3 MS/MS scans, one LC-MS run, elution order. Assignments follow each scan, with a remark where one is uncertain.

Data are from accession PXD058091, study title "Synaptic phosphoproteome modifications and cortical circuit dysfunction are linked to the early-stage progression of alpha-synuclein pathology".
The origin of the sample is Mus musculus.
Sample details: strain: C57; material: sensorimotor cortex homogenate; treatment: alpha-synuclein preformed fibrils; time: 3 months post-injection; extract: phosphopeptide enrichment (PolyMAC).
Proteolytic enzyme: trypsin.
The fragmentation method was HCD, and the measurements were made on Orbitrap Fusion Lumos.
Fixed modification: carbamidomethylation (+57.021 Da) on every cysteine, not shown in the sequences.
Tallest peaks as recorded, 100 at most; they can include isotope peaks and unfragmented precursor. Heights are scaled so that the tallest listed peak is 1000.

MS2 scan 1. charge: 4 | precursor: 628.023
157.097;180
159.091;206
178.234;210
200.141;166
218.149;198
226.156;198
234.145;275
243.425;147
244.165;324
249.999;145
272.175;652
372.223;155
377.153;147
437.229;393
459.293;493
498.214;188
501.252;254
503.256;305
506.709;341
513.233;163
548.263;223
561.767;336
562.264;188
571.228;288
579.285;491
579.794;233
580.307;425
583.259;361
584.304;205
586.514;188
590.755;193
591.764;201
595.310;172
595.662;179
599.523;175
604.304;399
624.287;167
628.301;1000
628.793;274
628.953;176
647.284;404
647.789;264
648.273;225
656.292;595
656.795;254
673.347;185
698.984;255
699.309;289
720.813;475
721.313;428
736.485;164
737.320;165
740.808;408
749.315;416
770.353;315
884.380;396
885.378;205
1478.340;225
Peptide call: WLHSGRGDDASEEGQNGSS[Phospho]PKSK, probability 0.85; alternatively WLHSGRGDDASEEGQNGS[Phospho]SPKSK, probability 0.10
Molecular formula: C99H154N33O42P; Intensity explained: 46%; Residues the ladder does not order: W1-L2, S4-A10, G17-S19, P20-K21, S22-K23
Assignments (first sequence): y2 +SK (234.145), y4 +PK (459.293), y7 +GSS[Phospho] (770.353), y8 +N (884.380), y21^3 (737.320), b3 +WLH (437.229), b10^2 (548.263), b11^2 +S (591.764), b12^2 +E (656.292), b13^2 +E (720.813), b14^2 +G (749.315), y9-NH3^2 (498.214), y11-H2O^2 (590.755), b11-NH3^2 (583.259), b12-H2O^2 (647.284), b14-NH3^2 (740.808), a2 (272.175), int(PK) (226.156), W immonium (159.091), b12-H2O^2 isotope (647.789), b12^2 isotope (656.795), b13^2 isotope (721.313), y8 isotope (885.378)

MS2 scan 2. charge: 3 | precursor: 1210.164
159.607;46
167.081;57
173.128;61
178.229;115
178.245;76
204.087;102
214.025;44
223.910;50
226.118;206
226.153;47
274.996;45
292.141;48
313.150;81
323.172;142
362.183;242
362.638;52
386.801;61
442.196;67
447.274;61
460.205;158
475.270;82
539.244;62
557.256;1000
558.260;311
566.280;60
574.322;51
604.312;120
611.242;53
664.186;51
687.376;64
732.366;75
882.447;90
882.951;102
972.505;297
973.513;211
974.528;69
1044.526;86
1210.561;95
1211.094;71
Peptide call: no peptide assigned

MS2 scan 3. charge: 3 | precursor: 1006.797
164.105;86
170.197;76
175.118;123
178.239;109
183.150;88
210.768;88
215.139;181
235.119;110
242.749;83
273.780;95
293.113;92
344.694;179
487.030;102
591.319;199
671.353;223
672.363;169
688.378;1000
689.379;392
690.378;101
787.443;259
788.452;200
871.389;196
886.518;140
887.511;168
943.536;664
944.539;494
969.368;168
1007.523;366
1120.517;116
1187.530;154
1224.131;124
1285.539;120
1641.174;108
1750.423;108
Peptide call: SQRIS[Phospho]DSDISDYEVDDGIGVVPPVGYR, probability 0.40; alternatively S[Phospho]QRISDSDISDYEVDDGIGVVPPVGYR, probability 0.25; alternatively SQRISDS[Phospho]DISDYEVDDGIGVVPPVGYR, probability 0.20
Assignments (first sequence): y1 +R (175.118), y5 (591.319), y6 +P (688.378), y6^2 (344.694), y7 +V (787.443), y8 +V (886.518), y9 +G (943.536), b8 (969.368), y6-NH3 (671.353), b8-H3PO4 (871.389), int(YE) (293.113), y6 isotope (689.379), y6 2nd isotope (690.378), y7 isotope (788.452), y9 isotope (944.539)